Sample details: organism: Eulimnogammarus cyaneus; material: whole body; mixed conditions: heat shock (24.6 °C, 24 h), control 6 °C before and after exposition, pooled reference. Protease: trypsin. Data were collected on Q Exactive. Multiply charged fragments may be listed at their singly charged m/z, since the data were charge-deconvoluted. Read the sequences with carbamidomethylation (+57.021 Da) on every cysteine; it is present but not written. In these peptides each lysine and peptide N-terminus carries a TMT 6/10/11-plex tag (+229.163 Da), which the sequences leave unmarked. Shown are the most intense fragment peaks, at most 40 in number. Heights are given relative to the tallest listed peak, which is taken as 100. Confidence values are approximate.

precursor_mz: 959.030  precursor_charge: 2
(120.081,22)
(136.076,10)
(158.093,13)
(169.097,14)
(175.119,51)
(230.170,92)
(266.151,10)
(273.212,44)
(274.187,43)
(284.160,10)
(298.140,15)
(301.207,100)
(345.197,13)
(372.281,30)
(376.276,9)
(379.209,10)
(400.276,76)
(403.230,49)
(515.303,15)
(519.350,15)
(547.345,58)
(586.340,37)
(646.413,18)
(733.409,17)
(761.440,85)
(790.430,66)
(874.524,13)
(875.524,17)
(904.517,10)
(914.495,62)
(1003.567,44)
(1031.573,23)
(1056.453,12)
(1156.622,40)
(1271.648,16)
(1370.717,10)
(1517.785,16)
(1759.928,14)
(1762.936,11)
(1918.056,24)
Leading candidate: AVFVDLEPSVIDEVR (less likely)
Peak annotations: immonium F = 120.081 | y1-NH3+ = 158.093 | y1+ = 175.119 | cleaved tag = 230.170 | PSV-H2O internal = 266.151 | a1+ = 273.212 | y2+ = 274.187 | PSV internal = 284.160 | b1+ = 301.207 | a2+ = 372.281 | b2+ = 400.276 | y3+ = 403.230 | a3+ = 519.350 | b3+ = 547.345 | b4+ = 646.413 | b5+ = 761.440 | b6+ = 874.524 | y8+ = 914.495 | b7+ = 1003.567 | y10+ = 1156.622 | y11+ = 1271.648 | y12+ = 1370.717 | y13+ = 1517.785